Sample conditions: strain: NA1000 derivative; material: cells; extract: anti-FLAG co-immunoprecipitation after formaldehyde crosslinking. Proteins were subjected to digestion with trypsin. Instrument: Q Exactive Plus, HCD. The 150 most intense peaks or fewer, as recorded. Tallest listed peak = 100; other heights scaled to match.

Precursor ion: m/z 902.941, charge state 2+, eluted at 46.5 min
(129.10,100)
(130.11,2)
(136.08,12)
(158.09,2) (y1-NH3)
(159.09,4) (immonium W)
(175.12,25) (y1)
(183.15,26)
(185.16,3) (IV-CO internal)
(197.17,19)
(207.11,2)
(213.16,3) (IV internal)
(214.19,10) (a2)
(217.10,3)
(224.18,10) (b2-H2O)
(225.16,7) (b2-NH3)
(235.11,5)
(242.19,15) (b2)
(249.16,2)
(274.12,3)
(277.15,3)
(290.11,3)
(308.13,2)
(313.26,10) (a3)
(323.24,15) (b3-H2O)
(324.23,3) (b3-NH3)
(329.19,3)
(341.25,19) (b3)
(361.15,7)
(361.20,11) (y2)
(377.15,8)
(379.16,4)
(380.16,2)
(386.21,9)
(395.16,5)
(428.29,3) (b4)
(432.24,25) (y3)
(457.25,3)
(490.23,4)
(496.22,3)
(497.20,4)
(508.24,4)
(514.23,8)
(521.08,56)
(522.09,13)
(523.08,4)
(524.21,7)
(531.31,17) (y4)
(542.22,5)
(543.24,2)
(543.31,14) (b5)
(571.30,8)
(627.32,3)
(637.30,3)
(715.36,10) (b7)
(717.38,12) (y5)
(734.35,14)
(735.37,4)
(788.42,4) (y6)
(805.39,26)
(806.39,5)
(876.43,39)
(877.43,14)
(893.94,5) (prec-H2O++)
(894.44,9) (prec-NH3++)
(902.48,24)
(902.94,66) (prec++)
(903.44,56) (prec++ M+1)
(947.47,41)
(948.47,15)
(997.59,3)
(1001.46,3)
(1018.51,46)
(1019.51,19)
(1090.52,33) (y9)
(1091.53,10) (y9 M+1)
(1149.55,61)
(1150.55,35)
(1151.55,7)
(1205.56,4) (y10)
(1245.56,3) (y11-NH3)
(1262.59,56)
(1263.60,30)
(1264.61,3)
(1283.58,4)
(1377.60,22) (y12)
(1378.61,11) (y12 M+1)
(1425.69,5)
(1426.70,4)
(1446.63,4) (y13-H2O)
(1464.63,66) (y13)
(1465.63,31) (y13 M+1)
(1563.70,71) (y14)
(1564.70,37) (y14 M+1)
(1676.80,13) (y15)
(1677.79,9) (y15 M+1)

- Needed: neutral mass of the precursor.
  1803.867 Da. Working: subtract the proton mass 1.00728 from the m/z, then multiply by 2.

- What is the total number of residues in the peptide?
  16 residues in total.

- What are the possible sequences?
  KIVSDGN[Deamidated]GMNAWVAWR
Estimated confidence: firm

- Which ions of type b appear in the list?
  b2, b3, b4, b5 and b7.

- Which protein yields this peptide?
  Lysozyme C (LYZ, P00698, Gallus gallus), residues 115 to 130.